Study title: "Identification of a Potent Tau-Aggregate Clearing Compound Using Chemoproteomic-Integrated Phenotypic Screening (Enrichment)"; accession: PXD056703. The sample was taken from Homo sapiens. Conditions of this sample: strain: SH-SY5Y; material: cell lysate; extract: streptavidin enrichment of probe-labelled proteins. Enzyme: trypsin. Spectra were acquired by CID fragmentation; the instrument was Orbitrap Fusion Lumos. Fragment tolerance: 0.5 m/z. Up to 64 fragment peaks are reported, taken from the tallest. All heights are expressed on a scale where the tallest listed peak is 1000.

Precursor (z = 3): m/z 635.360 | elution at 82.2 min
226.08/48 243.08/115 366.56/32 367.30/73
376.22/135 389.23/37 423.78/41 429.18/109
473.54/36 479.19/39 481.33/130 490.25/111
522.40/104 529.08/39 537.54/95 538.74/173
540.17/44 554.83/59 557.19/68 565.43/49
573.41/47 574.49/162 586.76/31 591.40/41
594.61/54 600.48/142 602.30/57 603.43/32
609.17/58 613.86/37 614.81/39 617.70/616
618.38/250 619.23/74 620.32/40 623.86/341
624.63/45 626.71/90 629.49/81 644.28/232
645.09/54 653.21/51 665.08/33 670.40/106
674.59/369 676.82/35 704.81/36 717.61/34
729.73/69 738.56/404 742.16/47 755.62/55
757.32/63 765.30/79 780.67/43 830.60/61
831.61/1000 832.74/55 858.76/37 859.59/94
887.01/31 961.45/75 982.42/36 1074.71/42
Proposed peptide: NQWQLSADDLK(tmt)K(tmt)
How sure: very high
Monoisotopic mass: 1903.0569 Da | Explained intensity: 53% | Cleavages seen: 9 of 11 | Protein: 2',3'-cyclic-nucleotide 3'-phosphodiesterase (CNP, P09543) | Protein's organism: Homo sapiens | Measured neutral mass: 1903.058 Da | Order not shown by the fragments: N1-Q2, L10-K11
Interpreted peaks:
376.22: y1
423.78: y3 2+
481.33: y4 2+
538.74: y5 2+
574.49: y6 2+
617.70: y7 2+
674.59: y8 2+
738.56: y9 2+
831.61: y10 2+
243.08: b2
429.18: b3
557.19: b4
670.40: b5
757.32: b6
226.08: b2-NH3
540.17: b4-NH3
629.49: p-H2O 3+